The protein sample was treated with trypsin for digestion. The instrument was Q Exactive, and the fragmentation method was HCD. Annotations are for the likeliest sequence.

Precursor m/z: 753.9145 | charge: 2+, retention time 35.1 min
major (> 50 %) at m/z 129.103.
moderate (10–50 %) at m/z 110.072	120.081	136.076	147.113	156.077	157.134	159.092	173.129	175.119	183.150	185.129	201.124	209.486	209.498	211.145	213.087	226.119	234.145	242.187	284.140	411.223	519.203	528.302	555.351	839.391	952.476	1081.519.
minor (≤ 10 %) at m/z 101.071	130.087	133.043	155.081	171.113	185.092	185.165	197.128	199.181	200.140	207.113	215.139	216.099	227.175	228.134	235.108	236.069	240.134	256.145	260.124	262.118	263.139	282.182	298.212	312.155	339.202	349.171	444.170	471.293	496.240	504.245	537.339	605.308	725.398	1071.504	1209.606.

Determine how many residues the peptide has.
Peptide length = 14 residues.

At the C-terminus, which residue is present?
K = lysine.

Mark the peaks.
147.113 y1 | 234.145 y2 | 349.171 y3 | 496.240 y4 | 839.391 y8 | 952.476 y9 | 1081.519 y10 | 1209.606 y11 | 605.308 y11²⁺ | 185.129 b2 | 298.212 b3 | 555.351 b5 | 129.103 y1-H2O | 130.087 y1-NH3 | 537.339 b5-H2O | 157.134 a2 | 120.081 imm F

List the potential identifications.
ALLKEIGNATFDSK (confidence 99%)

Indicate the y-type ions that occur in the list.
y1, y2, y3, y4, y8, y9, y10 and y11.